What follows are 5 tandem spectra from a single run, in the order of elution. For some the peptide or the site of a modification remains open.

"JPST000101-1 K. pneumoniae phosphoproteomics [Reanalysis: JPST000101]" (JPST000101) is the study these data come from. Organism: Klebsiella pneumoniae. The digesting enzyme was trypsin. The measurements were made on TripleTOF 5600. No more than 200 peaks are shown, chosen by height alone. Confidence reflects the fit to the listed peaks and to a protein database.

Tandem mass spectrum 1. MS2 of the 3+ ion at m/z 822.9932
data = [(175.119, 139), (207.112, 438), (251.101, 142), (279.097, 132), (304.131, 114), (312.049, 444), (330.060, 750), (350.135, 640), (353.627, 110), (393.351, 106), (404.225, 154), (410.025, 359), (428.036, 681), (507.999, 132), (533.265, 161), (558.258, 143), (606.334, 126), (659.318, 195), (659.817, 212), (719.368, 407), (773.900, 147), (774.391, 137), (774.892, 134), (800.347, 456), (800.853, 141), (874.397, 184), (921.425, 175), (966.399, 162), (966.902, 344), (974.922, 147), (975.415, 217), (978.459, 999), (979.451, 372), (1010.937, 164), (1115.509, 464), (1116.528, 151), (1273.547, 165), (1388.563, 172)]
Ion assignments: y1 at 175.119 | int DY-CO at 251.101 | int DY at 279.097 | b3 at 350.135 | y4 at 404.225 | y5 at 533.265 | y11++ at 558.258 | y7 at 719.368 | y16-H3PO4++ at 800.347 | y16-H3PO4++ M+1 at 800.853 | y9 at 921.425 | y18++ at 966.399 | y18++ M+1 at 966.902 | y19-H3PO4++ at 974.922 | y11 at 1115.509
Candidate sequences: {"ADYADSFT(ph)ENGTHGSDSVESAAR": "fair", "ADYADS(ph)FTENGTHGSDSVESAAR": "speculative", "ADYADSFTENGT(ph)HGSDSVESAAR": "speculative"}
Too few site-determining ions to place the modification firmly.
Protein match: Nucleoside diphosphate kinase (ndk, A6TCD7)

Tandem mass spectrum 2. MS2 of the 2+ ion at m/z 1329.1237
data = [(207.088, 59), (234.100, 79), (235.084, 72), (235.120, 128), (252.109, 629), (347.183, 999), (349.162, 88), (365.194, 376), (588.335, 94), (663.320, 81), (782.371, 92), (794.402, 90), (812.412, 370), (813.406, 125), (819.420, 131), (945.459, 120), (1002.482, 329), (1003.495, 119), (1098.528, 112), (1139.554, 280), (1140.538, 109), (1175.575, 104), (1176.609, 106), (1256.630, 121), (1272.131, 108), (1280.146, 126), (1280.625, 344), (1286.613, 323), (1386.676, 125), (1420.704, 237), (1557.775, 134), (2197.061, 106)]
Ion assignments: b2-H2O at 234.100 | b2-NH3 at 235.084 | int PH at 235.120 | b2 at 252.109 | b3-H2O at 347.183 | int PHN at 349.162 | b3 at 365.194 | y5 at 588.335 | int PHNSLN at 663.320 | b7-H2O at 782.371 | y8 at 819.420 | y10-H3PO4 at 945.459 | y11-H3PO4 at 1002.482 | y12-H3PO4 at 1139.554 | b11-NH3 at 1256.630 | y13-H3PO4 at 1286.613 | b12 at 1420.704 | b13 at 1557.775
Candidate sequences: {"HNLPHNSLNFVFHGGS(ph)GSSAQEIK": "fair", "HNLPHNSLNFVFHGGSGSS(ph)AQEIK": "speculative"}
Too few site-determining ions to place the modification firmly.

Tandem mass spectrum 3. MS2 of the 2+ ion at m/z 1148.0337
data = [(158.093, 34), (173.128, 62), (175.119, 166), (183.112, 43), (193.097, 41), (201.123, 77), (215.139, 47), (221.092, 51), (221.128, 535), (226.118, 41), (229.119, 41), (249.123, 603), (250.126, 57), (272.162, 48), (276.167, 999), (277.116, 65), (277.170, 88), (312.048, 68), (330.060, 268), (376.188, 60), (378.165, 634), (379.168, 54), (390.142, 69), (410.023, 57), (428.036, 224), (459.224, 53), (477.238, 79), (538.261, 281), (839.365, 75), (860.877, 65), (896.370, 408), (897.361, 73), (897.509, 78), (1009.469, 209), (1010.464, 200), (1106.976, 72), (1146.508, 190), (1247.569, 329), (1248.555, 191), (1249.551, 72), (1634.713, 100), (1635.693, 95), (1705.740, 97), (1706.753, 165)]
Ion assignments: y1-NH3 at 158.093 | y1 at 175.119 | int EV-CO at 201.123 | a2 at 221.128 | int EV at 229.119 | b2 at 249.123 | b2 M+1 at 250.126 | y2 at 276.167 | int FE at 277.116 | y2 M+1 at 277.170 | int FEV at 376.188 | b3 at 378.165 | b3 M+1 at 379.168 | b4-H2O at 459.224 | b4 at 477.238 | y4 at 538.261 | y7 at 839.365 | y8 at 896.370 | y9 at 1009.469 | y9 M+1 at 1010.464 | y11 at 1247.569 | y15 at 1634.713 | y16 at 1705.740 | y16 M+1 at 1706.753
Candidate sequences: {"TFEVLATNGDTHLGGEDFDTR": "firm"}
Mods: none; Formula: C98H147N27O37; Theoretical neutral mass: 2294.0451 Da; Explained intensity: 74%; Backbone bonds with an ion: 12 of 20; Protein match: Chaperone protein DnaK (dnaK, A6T4F4); Residues whose order the peaks leave open: T1-F2, T7-D10, T11-H12, G15-D17, F18-D19

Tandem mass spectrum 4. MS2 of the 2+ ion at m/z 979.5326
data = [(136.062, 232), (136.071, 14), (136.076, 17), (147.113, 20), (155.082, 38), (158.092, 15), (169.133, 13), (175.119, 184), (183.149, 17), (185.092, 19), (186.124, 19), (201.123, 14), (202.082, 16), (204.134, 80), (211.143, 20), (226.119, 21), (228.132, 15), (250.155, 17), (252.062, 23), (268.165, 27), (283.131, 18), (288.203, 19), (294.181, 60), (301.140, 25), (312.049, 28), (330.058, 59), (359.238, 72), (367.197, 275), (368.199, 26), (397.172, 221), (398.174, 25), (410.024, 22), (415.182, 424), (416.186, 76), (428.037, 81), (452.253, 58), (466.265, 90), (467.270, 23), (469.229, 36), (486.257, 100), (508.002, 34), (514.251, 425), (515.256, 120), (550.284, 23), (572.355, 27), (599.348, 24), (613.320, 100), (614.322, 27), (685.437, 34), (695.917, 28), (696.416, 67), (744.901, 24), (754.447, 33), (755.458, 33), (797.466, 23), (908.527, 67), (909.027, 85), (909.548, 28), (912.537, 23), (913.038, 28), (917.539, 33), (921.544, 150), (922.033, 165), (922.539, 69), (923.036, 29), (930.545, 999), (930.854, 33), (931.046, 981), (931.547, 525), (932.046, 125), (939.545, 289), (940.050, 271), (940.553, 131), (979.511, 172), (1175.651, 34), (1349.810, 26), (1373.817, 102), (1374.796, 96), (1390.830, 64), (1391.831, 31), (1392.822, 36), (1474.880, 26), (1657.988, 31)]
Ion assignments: b2 at 155.082 | y1-NH3 at 158.092 | y1 at 175.119 | int GGI at 228.132 | b3-H2O at 250.155 | b3 at 268.165 | y2 at 288.203 | y3 at 359.238 | b5-H2O at 452.253 | y5 at 572.355 | y6 at 685.437 | y14-H3PO4++ at 695.917 | y14++ at 744.901 | y7-H3PO4 at 754.447 | p-H3PO4++ at 930.545 | p-H3PO4++ M+1 at 931.046 | p-H3PO4++ M+2 at 931.547 | p-H3PO4++ M+3 at 932.046 | b13-H3PO4 at 1175.651 | y14-H3PO4 at 1390.830 | y14-H3PO4 M+1 at 1391.831 | y14-H3PO4 M+2 at 1392.822
Candidate sequences: {"GPLTTPVGGGIRS(ph)LNVALR": "firm"}
Mods: phosphorylation on S13; Formula: C82H145N26O27P; Theoretical neutral mass: 1957.0510 Da; Explained intensity: 41%; Backbone bonds with an ion: 8 of 18; Residues whose order the peaks leave open: G1-P2, P6-S13, N15-V16

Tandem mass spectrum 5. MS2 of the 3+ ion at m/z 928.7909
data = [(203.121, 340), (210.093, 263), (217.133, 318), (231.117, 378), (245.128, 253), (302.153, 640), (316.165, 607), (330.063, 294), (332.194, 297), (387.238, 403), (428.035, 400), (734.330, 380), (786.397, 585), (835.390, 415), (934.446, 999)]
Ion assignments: a2 at 203.121 | int PF-CO at 217.133 | b2 at 231.117 | int PF at 245.128 | b3 at 302.153 | int PFA at 316.165 | y3 at 332.194 | y7 at 734.330 | y8 at 835.390 | y9 at 934.446
Candidate sequences: {"MVAITTTSGTGSEVTPFAVVTDDATGQK": "tentative"}